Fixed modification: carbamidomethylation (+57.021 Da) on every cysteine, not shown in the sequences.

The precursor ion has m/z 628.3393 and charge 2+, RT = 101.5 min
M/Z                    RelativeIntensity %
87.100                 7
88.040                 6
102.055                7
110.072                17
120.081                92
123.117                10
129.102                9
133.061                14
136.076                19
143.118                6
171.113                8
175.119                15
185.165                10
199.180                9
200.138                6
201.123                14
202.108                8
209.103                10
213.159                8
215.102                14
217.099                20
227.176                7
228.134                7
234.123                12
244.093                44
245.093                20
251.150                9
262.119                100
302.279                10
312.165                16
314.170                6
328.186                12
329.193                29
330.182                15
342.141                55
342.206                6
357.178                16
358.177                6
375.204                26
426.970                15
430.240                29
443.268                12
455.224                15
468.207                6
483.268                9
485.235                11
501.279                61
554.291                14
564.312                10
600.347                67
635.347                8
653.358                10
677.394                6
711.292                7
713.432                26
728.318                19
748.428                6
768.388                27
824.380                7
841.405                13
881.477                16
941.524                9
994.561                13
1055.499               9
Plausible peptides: {"FNLLDVVLHAD": "near certain, 99%"}
Calculated mass: 1254.6608 Da; Precursor error: +2.6 ppm; Explained intensity: 40%; Bond coverage: 7 of 10; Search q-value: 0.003; Observed mass: 1254.664 Da; Residues the ladder does not order: F1-N2, H9-D11
Ions assigned: immonium D = 88.040, immonium H = 110.072, immonium F = 120.081, a2 = 234.123, b2-NH3 = 245.093, b2 = 262.119, int. DVV = 314.170, int. LDV = 328.186, y3 = 342.141, b3-NH3 = 358.177, b3 = 375.204, y4 = 455.224, y5 = 554.291, y6-H2O = 635.347, y6 = 653.358, y7 = 768.388, y8 = 881.477, y9 = 994.561

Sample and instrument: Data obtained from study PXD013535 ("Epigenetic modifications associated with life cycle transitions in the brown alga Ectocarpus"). Sample origin: Ectocarpus siliculosus. The protease here was trypsin. The measurements used Q Exactive HF-X as the mass spectrometer and HCD for fragmentation.